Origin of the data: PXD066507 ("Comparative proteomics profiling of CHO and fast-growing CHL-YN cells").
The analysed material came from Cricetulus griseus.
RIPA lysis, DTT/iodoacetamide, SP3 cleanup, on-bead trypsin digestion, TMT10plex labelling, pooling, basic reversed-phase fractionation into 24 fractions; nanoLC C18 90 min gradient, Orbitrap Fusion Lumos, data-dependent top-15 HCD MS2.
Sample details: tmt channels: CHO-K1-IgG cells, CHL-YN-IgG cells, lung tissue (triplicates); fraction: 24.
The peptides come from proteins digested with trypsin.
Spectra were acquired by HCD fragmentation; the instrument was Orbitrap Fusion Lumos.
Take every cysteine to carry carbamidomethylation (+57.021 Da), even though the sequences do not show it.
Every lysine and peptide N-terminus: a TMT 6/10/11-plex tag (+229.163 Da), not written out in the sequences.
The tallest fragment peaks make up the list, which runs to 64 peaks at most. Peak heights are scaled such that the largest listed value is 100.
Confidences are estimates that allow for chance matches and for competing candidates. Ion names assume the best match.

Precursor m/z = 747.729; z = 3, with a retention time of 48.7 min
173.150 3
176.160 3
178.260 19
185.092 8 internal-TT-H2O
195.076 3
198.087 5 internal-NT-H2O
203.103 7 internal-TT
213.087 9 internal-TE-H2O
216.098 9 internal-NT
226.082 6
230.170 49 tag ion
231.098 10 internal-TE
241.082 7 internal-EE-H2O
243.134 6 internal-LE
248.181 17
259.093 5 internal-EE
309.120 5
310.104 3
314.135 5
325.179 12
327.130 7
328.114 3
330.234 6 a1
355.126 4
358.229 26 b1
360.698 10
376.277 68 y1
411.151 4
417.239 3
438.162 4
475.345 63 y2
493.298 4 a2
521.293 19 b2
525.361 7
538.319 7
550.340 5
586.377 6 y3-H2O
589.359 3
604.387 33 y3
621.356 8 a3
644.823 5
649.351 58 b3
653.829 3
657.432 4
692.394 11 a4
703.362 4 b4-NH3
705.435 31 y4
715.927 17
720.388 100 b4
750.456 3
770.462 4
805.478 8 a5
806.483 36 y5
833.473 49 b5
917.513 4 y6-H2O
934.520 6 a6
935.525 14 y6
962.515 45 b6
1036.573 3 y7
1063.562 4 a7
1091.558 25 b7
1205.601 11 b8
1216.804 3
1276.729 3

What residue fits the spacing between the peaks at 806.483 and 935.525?
The gap amounts to 129.042; the matching residue is glutamate (E) at residue mass 129.043.

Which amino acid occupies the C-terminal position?
That is lysine (K).

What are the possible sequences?
QYQALEENTETTEVK, probability 0.99

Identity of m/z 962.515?
That's b6 at m/z 962.515, in other words the first 6 residues (QYQALE), charge 1+.

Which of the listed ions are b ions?
b1, b2, b3, b4, b5, b6, b7 and b8.

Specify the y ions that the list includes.
y1, y2, y3, y4, y5, y6 and y7.